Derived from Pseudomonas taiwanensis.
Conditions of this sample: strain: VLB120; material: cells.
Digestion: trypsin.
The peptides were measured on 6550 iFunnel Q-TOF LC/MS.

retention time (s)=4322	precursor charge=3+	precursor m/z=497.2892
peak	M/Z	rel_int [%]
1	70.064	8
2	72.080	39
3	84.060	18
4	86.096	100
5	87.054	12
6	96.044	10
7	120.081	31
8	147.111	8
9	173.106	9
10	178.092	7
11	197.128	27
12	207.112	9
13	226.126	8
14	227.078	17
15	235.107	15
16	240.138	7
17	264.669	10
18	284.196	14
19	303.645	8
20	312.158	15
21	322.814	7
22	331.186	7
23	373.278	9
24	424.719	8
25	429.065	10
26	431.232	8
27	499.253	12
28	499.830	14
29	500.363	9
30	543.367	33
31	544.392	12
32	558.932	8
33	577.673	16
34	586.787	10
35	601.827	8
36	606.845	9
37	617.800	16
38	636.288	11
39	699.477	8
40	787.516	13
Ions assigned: {"72.080": "imm(V)", "86.096": "imm(L/I)", "120.081": "imm(F)", "147.111": "y1", "284.196": "internal-GIL", "312.158": "b3-18", "373.278": "y3", "699.477": "y7"}
Best hit: ELSFLNSGVGILLK
Confidence: 60%
Lower-ranked matches: n/a
Precursor neutral mass: 1488.846 Da